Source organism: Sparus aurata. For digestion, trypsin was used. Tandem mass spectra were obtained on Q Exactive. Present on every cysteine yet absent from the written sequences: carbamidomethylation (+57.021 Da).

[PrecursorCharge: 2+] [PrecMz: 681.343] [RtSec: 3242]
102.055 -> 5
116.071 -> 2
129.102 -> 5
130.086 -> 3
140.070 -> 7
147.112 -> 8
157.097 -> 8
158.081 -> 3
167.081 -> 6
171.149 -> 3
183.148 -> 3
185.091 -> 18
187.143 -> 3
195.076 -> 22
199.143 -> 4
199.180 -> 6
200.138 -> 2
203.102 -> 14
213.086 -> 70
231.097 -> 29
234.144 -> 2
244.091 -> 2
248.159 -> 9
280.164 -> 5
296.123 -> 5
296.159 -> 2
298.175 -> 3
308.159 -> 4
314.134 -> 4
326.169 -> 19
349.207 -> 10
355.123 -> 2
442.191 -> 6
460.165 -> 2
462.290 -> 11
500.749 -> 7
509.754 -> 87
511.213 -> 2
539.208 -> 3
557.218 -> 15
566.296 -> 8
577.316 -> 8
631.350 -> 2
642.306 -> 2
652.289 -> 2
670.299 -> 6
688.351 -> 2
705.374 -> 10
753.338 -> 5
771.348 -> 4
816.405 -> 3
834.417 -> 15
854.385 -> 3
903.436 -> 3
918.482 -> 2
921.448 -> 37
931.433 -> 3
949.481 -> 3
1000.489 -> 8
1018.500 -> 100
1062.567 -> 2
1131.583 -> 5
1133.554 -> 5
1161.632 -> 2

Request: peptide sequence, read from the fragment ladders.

Neutral mass 1360.671 Da (precursor m/z 681.343, 2+).

With water plus a proton (19.018) as the starting point, the y ladder from the C-terminus reads:
y1 147.112: +128.094 = K
y2 248.159: +101.047 = T
y3 349.207: +101.048 = T
y4 462.290: +113.083 = L/I
y5 577.316: +115.026 = D
y6 705.374: +128.058 = Q
y7 834.417: +129.043 = E
y8 921.448: +87.031 = S
y9 1018.500: +97.052 = P
y10 1131.583: +113.083 = L/I
The gap from the last y ion to the whole peptide (MH+) is 230.10, which corresponds to a gap that may be E + T, or M + V (this step gives no order)

Putting the steps together: {230.10}LPSEQDLTTK. This is not a full sequence. I and L are not distinguished.

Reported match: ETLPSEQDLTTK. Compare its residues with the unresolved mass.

Gap 230.10 -> ET (230.090)
Peptide mass: 1360.672 Da (calculated).

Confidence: confident, 99%
Peak annotations:
* 102.06 = a1
* 129.10 = y1-H2O
* 130.09 = y1-NH3
* 147.11 = y1
* 157.10 = internal PS-CO
* 167.08 = internal PS-H2O
* 185.09 = internal PS
* 203.10 = a2
* 213.09 = b2-H2O
* 231.10 = b2
* 244.09 = internal QD
* 248.16 = y2
* 280.16 = internal LPS-H2O
* 296.12 = internal PSE-H2O
* 298.18 = internal LPS
* 314.13 = internal PSE
* 326.17 = b3-H2O
* 349.21 = y3
* 442.19 = internal PSEQ
* 460.17 = internal SEQD
* 462.29 = y4
* 500.75 = y9-H2O++
* 509.75 = y9++
* 557.22 = internal PSEQD
* 566.30 = y10++
* 577.32 = y5
* 670.30 = internal PSEQDL
* 688.35 = y6-NH3
* 705.37 = y6
* 816.41 = y7-H2O
* 834.42 = y7
* 903.44 = y8-H2O
* 921.45 = y8
* 1000.49 = y9-H2O
* 1018.50 = y9
* 1131.58 = y10